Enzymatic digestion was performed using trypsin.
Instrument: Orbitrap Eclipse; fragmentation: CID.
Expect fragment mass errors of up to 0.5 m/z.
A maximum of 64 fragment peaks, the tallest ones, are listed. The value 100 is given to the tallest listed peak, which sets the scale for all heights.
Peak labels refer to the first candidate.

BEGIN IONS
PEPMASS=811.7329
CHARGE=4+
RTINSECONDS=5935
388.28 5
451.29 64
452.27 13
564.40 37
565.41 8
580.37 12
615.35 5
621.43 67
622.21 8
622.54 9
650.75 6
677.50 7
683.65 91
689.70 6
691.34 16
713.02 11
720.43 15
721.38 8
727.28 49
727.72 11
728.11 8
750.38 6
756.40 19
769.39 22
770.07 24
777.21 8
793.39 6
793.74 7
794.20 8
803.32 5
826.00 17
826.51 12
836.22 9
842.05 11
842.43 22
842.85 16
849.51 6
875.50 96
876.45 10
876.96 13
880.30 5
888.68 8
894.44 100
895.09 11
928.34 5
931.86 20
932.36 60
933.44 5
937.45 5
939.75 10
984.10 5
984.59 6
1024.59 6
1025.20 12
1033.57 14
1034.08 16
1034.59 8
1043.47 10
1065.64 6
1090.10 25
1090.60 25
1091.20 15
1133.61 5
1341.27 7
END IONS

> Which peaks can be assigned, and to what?
451.29 -> y(1) +K(tmtpro), 564.40 -> y(2) +L, 621.43 -> y(3) +G, 720.43 -> y(4) +V, 849.51 -> y(5) +E, 1065.64 -> y(7) +SE, 677.50 -> b(7)++, 713.02 -> b(8)++ +A, 769.39 -> b(9)++ +I, 826.00 -> b(10)++ +L, 876.96 -> b(11)++ +T, 984.10 -> b(14)++ +GGT, 1034.08 -> b(15)++ +V, 1090.60 -> b(16)++ +I, 1133.61 -> b(17)++ +S, 1024.59 -> b(15)-H2O++, 452.27 -> y(1) isotope, 565.41 -> y(2) isotope, 721.38 -> y(4) isotope

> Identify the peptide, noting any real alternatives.
(tmtpro)-K(tmtpro)AM(ox)LGDIAILTGGTVISEEVGLK(tmtpro)
Probability correct: 99%

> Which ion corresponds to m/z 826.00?
m/z 826.00 is labelled b(10)++, which refers to the first 10 residues (KAMLGDIAIL), charge 2+.